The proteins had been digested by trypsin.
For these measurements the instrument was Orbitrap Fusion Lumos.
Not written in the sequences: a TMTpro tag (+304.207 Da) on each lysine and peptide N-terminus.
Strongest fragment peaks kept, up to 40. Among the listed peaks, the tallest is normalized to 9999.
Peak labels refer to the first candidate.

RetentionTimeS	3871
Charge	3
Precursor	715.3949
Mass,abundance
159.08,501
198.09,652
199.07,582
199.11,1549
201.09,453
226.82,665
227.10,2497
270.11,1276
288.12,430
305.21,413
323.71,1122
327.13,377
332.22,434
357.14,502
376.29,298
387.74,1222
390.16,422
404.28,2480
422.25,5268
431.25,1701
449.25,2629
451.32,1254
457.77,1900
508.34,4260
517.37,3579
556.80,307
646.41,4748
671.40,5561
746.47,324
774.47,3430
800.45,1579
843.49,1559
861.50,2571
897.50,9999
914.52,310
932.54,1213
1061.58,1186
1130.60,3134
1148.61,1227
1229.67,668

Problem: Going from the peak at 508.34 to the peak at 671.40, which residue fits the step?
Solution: For a gap of 163.06, the match is tyrosine (Y), with residue mass 163.06.

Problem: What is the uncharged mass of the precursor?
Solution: Evaluating 3 × (m/z − 1.00728) gives 2143.163 Da.

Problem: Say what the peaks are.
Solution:
m/z 897.50: y(5)
m/z 671.40: y(3)
m/z 646.41: b(3)
m/z 508.34: y(2)
m/z 517.37: b(2)
m/z 774.47: b(4)
m/z 1130.60: b(8)-H2O
m/z 449.25: y(5)²⁺
m/z 861.50: b(5)
m/z 227.10: internal PE
m/z 404.28: b(1)
m/z 800.45: y(4)
m/z 843.49: b(5)-H2O
m/z 199.11: internal PE-CO
m/z 270.11: internal SAE-H2O
m/z 451.32: y(1)
m/z 1148.61: b(8)
m/z 932.54: b(6)
m/z 1061.58: b(7)
m/z 1229.67: b(9)-H2O
m/z 159.08: internal SA
m/z 201.09: internal AE
m/z 288.12: internal SAE
m/z 390.16: internal PEY
m/z 305.21: whole tag
m/z 746.47: a(4)
m/z 914.52: b(6)-H2O
m/z 376.29: a(1)

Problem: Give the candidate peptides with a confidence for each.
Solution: VLEQSAESVPEYGK [0.99]

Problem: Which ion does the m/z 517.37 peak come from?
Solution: m/z 517.37, ion b(2), the first 2 residues (VL), charge 1+.